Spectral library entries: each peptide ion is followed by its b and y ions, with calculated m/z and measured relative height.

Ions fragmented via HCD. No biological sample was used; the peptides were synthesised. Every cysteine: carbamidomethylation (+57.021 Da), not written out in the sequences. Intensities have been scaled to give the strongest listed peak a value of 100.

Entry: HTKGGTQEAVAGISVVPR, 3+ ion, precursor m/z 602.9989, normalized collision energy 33
mz 175.119 abund 24 (y1)
mz 186.124 abund 6 (y3 2+)
mz 239.114 abund 12 (b2)
mz 272.172 abund 19 (y2)
mz 371.240 abund 11 (y3)
mz 420.204 abund 12 (b8 2+)
mz 455.723 abund 47 (b9 2+)
mz 470.309 abund 16 (y4)
mz 505.257 abund 18 (b10 2+)
mz 557.341 abund 56 (y5)
mz 582.299 abund 5 (b6)
mz 669.344 abund 4 (b14 2+)
mz 670.425 abund 15 (y6)
mz 710.358 abund 3 (b7)
mz 727.446 abund 77 (y7)
mz 798.483 abund 100 (y8)
mz 839.401 abund 7 (b8)
mz 897.552 abund 24 (y9)
mz 910.438 abund 12 (b9)
mz 968.589 abund 8 (y10)
mz 1009.506 abund 8 (b10)
mz 1097.631 abund 5 (y11)
mz 1137.565 abund 7 (b12)

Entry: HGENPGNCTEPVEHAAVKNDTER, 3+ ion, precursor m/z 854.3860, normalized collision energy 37
mz 175.119 abund 32 (y1)
mz 195.088 abund 51 (b2)
mz 324.130 abund 19 (b3)
mz 405.209 abund 36 (y3)
mz 438.173 abund 66 (b4)
mz 570.791 abund 38 (y10 2+)
mz 634.279 abund 29 (y5)
mz 635.313 abund 25 (y11 2+)
mz 706.290 abund 26 (b7)
mz 733.373 abund 34 (y13 2+)
mz 762.374 abund 42 (y6)
mz 815.339 abund 16 (b15 2+)
mz 861.442 abund 41 (y7)
mz 866.321 abund 28 (b8)
mz 928.434 abund 21 (y16 2+)
mz 932.480 abund 86 (y8)
mz 1003.517 abund 100 (y9)
mz 1062.492 abund 20 (y19 2+)
mz 1096.411 abund 48 (b10)
mz 1140.576 abund 39 (y10)
mz 1269.618 abund 27 (y11)
mz 1421.575 abund 26 (b13)
mz 1465.739 abund 29 (y13)

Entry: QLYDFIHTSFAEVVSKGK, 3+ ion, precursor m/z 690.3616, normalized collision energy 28
mz 147.113 abund 5 (y1)
mz 204.134 abund 14 (y2)
mz 242.150 abund 27 (b2)
mz 259.668 abund 4 (y5 2+)
mz 309.203 abund 8 (y6 2+)
mz 332.229 abund 7 (y3)
mz 373.724 abund 6 (y7 2+)
mz 405.213 abund 6 (b3)
mz 409.243 abund 7 (y8 2+)
mz 419.261 abund 31 (y4)
mz 482.777 abund 5 (y9 2+)
mz 509.753 abund 1 (b8 2+)
mz 518.330 abund 47 (y5)
mz 526.293 abund 2 (y10 2+)
mz 576.817 abund 8 (y11 2+)
mz 617.398 abund 34 (y6)
mz 645.346 abund 41 (y12 2+)
mz 701.888 abund 20 (y13 2+)
mz 726.843 abund 2 (b12 2+)
mz 775.422 abund 29 (y14 2+)
mz 817.478 abund 27 (y8)
mz 832.936 abund 50 (y15 2+)
mz 914.467 abund 100 (y16 2+)
mz 961.986 abund 4 (b17 2+)
mz 964.546 abund 13 (y9)
mz 971.009 abund 13 (y17 2+)
mz 1051.578 abund 17 (y10)
mz 1152.626 abund 20 (y11)

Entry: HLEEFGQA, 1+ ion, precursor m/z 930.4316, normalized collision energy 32
mz 218.114 abund 7 (y2)
mz 251.150 abund 100 (b2)
mz 380.193 abund 31 (b3)
mz 422.203 abund 7 (y4)
mz 509.235 abund 53 (b4)
mz 656.304 abund 28 (b5)
mz 713.325 abund 18 (b6)
mz 841.384 abund 25 (b7)